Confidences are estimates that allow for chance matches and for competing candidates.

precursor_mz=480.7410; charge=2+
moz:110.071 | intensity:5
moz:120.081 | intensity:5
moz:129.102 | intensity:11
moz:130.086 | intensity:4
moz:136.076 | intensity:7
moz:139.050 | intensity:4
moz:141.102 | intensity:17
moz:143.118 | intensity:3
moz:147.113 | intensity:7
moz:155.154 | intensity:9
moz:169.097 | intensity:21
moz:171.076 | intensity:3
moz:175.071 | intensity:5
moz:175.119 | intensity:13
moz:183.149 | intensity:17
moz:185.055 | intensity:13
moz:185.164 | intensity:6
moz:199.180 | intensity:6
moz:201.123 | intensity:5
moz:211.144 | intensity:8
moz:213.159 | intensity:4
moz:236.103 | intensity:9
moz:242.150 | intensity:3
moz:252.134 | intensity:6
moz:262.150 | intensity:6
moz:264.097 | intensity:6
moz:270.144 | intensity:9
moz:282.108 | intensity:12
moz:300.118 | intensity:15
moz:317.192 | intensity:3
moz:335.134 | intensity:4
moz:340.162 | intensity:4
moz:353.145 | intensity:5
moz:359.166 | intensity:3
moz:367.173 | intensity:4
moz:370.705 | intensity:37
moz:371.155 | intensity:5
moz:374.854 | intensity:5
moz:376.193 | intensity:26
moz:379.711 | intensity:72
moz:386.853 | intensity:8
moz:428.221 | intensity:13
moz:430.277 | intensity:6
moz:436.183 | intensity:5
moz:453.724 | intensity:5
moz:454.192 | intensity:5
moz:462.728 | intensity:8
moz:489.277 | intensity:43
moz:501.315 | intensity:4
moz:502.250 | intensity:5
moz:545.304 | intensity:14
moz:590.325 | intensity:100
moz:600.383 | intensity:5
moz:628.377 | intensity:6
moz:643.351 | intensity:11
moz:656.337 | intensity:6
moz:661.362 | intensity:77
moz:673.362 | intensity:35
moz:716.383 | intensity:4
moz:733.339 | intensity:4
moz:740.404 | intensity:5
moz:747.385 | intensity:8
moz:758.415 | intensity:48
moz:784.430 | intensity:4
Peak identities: 590.325 y5; 661.362 y6; 379.711 y7^2; 758.415 y7; 489.277 y4; 370.705 y7-H2O^2; 169.097 internal PA; 141.102 internal PA-CO; 300.118 b3; 175.119 y1; 185.055 b2-H2O; 282.108 b3-H2O; 643.351 y6-H2O; 270.144 internal PAT; 252.134 internal PAT-H2O; 175.071 a2; 371.155 b4; 740.404 y7-H2O; 454.192 b5-H2O; 353.145 b4-H2O
Leading candidate: (+27.99)-SSPATADKR
Est. probability: 35%
Next best: S(+27.99)SPATADKR [25%]; SS(+27.99)PATADKR [25%]
Protein: Protein Shroom3 (SHROOM3, Q8TF72); Neutral mass: 959.467 Da

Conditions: The biological source of the sample is Homo sapiens. Sample conditions: material: laser-microdissected glomeruli from FFPE kidney allograft biopsy. The proteins had been digested by trypsin. Instrument for these spectra: Orbitrap Fusion Lumos.